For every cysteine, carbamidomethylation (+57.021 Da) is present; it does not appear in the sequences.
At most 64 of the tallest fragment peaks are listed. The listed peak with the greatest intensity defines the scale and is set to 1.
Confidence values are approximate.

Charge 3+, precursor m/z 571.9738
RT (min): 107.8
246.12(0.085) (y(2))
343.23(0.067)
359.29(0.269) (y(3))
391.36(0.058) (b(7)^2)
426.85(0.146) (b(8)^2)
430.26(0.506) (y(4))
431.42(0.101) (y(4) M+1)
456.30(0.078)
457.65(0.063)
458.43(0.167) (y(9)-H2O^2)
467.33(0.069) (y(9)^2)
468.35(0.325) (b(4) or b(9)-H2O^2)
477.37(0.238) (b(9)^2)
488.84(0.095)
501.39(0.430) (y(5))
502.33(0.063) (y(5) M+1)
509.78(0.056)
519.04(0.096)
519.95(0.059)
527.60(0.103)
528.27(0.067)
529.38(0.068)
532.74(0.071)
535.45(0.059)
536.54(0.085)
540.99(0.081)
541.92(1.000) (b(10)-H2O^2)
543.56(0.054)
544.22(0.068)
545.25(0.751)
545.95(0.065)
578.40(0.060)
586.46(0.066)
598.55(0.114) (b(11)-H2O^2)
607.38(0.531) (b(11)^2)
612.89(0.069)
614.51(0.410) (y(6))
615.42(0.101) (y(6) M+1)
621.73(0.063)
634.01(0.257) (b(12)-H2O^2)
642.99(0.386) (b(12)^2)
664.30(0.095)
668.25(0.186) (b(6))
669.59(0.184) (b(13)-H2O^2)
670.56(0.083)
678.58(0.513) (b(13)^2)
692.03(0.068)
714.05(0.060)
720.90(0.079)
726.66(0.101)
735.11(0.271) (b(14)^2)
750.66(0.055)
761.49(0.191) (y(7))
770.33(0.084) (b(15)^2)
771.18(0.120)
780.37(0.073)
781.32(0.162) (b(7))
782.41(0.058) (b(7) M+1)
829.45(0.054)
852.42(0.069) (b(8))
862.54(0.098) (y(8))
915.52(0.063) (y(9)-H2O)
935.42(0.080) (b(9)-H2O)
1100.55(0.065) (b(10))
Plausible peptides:
* HTNDEAIATFLAAIAR 0.90
Formula: C75H120N22O24 | Calculated monoisotopic mass: 1712.8846 Da | Precursor mass error: +8.7 ppm | Intensity explained: 71% | Bonds covered: 10 of 15 | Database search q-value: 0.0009

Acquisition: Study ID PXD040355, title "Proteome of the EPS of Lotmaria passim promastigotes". The sample: organism: Lotmaria passim; material: extracellular polymeric substances with extracellular vesicles from promastigotes; time: late-log phase; extract: 100,000 x g ultracentrifugation pellet, in-gel trypsin digest. enzyme=trypsin. Run on LTQ Orbitrap Velos, fragmented with CID. MS2 resolution: low (0.5 m/z tolerance).